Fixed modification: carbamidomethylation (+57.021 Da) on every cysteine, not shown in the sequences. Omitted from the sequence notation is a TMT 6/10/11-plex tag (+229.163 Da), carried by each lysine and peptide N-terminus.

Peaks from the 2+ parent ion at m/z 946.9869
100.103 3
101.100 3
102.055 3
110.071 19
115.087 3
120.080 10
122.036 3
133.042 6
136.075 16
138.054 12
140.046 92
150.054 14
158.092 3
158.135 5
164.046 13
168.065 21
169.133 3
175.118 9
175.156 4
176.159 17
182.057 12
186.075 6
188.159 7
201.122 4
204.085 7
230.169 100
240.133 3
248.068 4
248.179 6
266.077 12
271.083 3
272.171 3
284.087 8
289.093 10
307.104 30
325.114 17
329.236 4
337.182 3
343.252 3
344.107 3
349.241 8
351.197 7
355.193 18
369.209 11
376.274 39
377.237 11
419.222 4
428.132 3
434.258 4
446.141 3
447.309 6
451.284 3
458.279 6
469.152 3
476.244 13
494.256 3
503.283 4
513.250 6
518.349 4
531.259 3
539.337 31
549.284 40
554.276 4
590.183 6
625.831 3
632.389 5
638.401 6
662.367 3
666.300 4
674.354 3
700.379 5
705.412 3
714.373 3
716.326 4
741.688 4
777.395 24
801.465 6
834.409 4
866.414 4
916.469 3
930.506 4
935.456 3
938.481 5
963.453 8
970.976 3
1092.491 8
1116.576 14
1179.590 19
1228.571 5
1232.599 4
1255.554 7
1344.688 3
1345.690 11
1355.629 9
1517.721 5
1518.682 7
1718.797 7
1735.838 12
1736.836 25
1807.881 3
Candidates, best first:
  FGDLDGEEYVYK [99%]
Modified residues: only the fixed ones | Molecular formula: C82[13C]8H131N15[15N]2O27 | Precursor error: -0.9 ppm | Intensity explained: 36% | Bond coverage: 11 of 11 | Protein match: Dedicator of cytokinesis protein 7 (NEMVEDRAFT_v1g241086, A7RW14)
Fragment assignments: imm(E) (102.055), imm(F) (120.080), imm(Y) (136.075), whole tag (230.169), a(1) (349.241), y(1) (376.274), b(1) (377.237), b(2) (434.258), y(2) (539.337), b(3) (549.284), y(3) (638.401), b(4) (662.367), b(5) (777.395), y(4) (801.465), b(6) (834.409), y(5) (930.506), a(7) (935.456), prec-NH3++ (938.481), b(7) (963.453), b(8) (1092.491), y(7) (1116.576), b(9) (1255.554), y(9) (1344.688)

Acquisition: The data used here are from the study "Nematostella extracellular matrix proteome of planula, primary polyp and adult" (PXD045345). Species sampled: Nematostella vectensis. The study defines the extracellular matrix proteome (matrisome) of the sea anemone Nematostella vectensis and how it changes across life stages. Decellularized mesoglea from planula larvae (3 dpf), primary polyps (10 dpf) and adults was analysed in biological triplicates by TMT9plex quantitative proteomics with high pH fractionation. Sample conditions: material: decellularized mesoglea (extracellular matrix). Digested with trypsin. Spectra were acquired on Q Exactive.